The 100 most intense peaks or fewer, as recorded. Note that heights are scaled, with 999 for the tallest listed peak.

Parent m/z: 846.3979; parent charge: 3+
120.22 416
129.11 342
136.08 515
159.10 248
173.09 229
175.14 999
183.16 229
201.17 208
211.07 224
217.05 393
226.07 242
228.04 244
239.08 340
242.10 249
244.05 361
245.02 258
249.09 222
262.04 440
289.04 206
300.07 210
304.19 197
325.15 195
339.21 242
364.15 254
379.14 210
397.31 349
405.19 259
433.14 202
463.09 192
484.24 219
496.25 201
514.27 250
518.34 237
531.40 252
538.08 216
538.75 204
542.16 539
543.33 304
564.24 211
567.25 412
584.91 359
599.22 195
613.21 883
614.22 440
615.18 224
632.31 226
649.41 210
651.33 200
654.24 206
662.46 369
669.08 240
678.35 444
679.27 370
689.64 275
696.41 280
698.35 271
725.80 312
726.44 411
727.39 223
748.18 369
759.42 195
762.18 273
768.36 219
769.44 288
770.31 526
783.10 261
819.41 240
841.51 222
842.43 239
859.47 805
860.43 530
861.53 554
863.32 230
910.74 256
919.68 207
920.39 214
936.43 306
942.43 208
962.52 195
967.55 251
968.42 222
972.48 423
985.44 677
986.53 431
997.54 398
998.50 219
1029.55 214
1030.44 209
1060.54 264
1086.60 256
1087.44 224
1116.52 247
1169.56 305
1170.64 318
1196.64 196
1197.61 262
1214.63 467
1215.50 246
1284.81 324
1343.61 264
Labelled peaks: {"120.22": "F immonium", "136.08": "Y immonium", "175.14": "y1", "217.05": "b2", "304.19": "b3", "405.19": "b4", "514.27": "a5", "542.16": "b5 or b11++", "567.25": "y4", "613.21": "b6", "614.22": "b6 isotope", "662.46": "b13++", "696.41": "y5", "698.35": "a7", "726.44": "b14++ or b7", "842.43": "a9 or y6-NH3", "859.47": "y6", "860.43": "y6 isotope", "972.48": "y7", "985.44": "b10", "986.53": "b10 isotope", "1086.60": "y8", "1087.44": "y8 isotope", "1116.52": "b20++", "1214.63": "y9", "1215.50": "y9 isotope"}
Proposed peptide: SESTHAIGSDPLQQNIYENFMR
Assignment confidence: almost certain
Elemental formula: C108H165N31O38S
Error: +2.6 ppm
Share of listed intensity explained: 37%
Cleavages seen: 13 of 21
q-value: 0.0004

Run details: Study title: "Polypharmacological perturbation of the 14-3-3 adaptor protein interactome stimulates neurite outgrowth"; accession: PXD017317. Organism of origin: Rattus norvegicus. For digestion, trypsin was used. MS instrument: Orbitrap Fusion. Fragments were measured at unit resolution, so match them within 0.5 m/z.